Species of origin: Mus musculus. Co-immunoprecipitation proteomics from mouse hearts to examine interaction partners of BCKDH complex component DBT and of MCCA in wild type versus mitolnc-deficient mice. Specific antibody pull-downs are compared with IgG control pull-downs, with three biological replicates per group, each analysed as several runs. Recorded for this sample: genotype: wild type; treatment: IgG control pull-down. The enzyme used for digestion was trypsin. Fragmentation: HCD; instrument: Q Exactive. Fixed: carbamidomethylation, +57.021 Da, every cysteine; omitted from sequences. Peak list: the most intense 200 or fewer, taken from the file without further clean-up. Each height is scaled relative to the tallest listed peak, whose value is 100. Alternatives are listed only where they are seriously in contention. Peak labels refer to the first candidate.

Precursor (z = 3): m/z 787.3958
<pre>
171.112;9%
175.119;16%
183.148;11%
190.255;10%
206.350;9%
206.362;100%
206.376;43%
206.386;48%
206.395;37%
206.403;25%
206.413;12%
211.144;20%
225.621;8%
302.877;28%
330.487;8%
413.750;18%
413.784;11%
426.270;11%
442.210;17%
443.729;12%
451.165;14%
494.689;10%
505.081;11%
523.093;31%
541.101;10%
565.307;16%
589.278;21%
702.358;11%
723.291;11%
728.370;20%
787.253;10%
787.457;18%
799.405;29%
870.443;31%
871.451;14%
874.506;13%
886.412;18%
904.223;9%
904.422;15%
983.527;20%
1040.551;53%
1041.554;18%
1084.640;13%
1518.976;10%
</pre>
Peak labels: y1 +R at 175.119, y5 at 565.307, y6 +Y at 728.370, y7 +A at 799.405, y8 +A at 870.443, y9 +L at 983.527, y10 +G at 1040.551, b2 +[+26.0157]-LA at 211.144, b4 +AC at 442.210, b5 +F at 589.278, b6 +L at 702.358, b8 +DS at 904.422, b8-H2O at 886.412, a2 at 183.148, y8 iso1 at 871.451, y10 iso1 at 1041.554
Candidate sequences:
#1 [+26.0157]-LAACFLDSMATLGLAAYGYGIR	strong, 85%
#2 something unlisted	very weak, 15%
PTMs: an acetaldehyde adduct on the N-terminus; Calculated monoisotopic mass: 2359.1705 Da; Mass error: -2.1 ppm; Backbone bonds with an ion: 12 of 21; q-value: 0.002; Order taken from the database: L1-A2, A3-C4, D7-S8, M9-L12, G18-I21